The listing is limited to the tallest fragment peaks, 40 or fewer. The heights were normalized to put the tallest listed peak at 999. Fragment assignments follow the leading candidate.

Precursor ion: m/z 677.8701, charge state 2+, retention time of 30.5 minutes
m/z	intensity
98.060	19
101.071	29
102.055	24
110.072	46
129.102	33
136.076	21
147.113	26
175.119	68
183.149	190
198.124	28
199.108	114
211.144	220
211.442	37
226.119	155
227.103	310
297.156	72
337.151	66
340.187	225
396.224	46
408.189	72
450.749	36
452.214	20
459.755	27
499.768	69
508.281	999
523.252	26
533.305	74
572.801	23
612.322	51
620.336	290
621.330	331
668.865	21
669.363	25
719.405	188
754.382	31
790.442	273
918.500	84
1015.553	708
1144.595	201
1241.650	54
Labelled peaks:
175.119,y1 +R
533.305,y5
620.336,y6 +S
719.405,y7 +V
790.442,y8 +A
918.500,y9 +Q
459.755,y9^2+
1015.553,y10 +P
508.281,y10^2+
1144.595,y11 +E
572.801,y11^2+
1241.650,y12 +P
621.330,y12^2+
211.144,b2 +IP
340.187,b3 +E
450.749,y9-H2O^2+
499.768,y10-NH3^2+
612.322,y12-H2O^2+
183.149,a2
668.865,p-H2O^2+
669.363,p-NH3^2+
198.124,internal PQ-CO
199.108,internal PE-CO
226.119,internal PQ
227.103,internal PE
297.156,internal PQA
396.224,internal PQAV
452.214,internal PEPQ
523.252,internal PEPQA
101.071,imm(Q)
102.055,imm(E)
Potential peptides:
  IPEPQAVSGTVTR (99%)
Modified residues: none; Elemental formula: C58H99N17O20; Monoisotopic mass: 1353.7252 Da; Share of listed intensity explained: 93%; Bonds covered: 9 of 12; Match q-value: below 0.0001; Protein: Dyp-type peroxidase (H16_B0946, Q0K2N7); Precursor neutral mass: 1353.726 Da

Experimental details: Material from Cupriavidus necator H16 was analysed. Experimental condition: strain: H16 (DSM 428); genome: GCA_000009285.2; material: whole cells; setting: chemostat steady state; medium: minimal medium, ammonium limitation (fructose carbon source); dilution rate: 0.25 per hour. Proteins were digested with trypsin. Run on Q Exactive HF, fragmented with HCD.